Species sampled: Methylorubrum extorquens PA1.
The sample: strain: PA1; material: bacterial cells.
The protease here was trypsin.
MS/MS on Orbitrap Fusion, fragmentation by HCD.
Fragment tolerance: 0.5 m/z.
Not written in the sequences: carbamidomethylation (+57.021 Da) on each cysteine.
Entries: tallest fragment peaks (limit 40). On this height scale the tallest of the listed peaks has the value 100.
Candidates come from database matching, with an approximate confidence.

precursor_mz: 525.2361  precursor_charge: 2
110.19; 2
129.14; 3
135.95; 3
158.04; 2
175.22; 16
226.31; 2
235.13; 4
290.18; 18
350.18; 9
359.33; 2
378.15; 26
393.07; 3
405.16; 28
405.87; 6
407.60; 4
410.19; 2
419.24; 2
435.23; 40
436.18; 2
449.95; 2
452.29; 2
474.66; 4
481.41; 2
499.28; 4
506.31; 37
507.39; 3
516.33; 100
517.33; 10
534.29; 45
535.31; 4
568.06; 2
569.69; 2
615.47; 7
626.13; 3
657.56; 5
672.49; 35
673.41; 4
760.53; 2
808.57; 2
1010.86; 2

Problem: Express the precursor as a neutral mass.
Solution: The neutral mass is 1048.458 Da, from (m/z − 1.00728) × 2.

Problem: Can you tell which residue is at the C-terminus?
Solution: It is arginine (R).

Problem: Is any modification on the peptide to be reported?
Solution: Yes, report cyclisation to pyroglutamate on the N-terminus.

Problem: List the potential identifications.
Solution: [-17.0265]-QEHGVPEDR 0.99

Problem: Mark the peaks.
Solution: b5 at 534.29; b4 at 435.23; a5 at 506.31; y6 at 672.49; y7++ at 405.16; b3 at 378.15; y2 at 290.18; y1 at 175.22; a3 at 350.18; y5 at 615.47; b5 13C at 535.31; y4-NH3 at 499.28; y6 13C at 673.41; immonium H at 110.19; y3 at 419.24; b4 13C at 436.18

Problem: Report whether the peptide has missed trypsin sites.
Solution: The peptide contains none.